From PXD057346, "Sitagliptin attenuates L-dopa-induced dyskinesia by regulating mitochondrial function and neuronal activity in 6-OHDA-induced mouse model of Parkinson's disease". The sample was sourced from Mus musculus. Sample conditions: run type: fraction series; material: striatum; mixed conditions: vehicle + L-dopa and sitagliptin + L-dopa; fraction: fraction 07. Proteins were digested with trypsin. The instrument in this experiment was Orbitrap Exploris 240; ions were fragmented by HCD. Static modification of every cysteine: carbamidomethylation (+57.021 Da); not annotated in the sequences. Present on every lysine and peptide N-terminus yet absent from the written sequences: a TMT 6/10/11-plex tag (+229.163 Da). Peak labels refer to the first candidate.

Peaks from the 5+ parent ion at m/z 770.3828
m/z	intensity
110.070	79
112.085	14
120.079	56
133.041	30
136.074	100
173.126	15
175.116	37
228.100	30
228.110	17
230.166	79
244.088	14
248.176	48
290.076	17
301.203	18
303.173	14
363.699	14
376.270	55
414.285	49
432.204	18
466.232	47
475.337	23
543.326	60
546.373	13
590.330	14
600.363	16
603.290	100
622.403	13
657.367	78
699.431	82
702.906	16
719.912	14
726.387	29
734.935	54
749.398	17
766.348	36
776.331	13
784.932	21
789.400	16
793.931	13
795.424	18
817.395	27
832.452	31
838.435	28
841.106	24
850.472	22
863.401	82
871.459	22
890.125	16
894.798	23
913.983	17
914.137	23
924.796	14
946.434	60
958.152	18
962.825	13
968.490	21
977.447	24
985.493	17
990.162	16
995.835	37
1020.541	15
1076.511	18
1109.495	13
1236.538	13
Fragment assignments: y1+ (175.116), y2+ (303.173), y3+ (466.232), y4+ (603.290), y5+ (766.348), y6+ (863.401), y6++ (432.204), y7+ (977.447), y8+ (1076.511), y9+ (1236.538), y16+++ (841.106), y17+++ (890.125), b1+ (301.203), b2+ (414.285), b3+ (543.326), b4+ (657.367), b5+ (817.395), b6+ (946.434), b7+ (1109.495), b14+++ (795.424), b15+++ (838.435), b16+++ (871.459), b17+++ (924.796), b19+++ (995.835), a5+ (789.400), int EN (244.088), int CE (290.076), Imm-H (110.070), Imm-R-NH3 (112.085), Imm-F (120.079), Imm-C(cam) (133.041), Imm-Y (136.074), cleaved tag (230.166)
Likeliest peptide: AIENCEYAFNLKKDEVCVNPYHYQR
Certainty: high
Could also be: none
Formula: C163[13C]12H266N41[15N]3O49S2; Explained intensity: 63%; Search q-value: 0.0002; Protein match: Mothers against decapentaplegic homolog 2 (Smad2, Q62432); Position in protein: 145-169; Residues the ladder does not order: N10-D14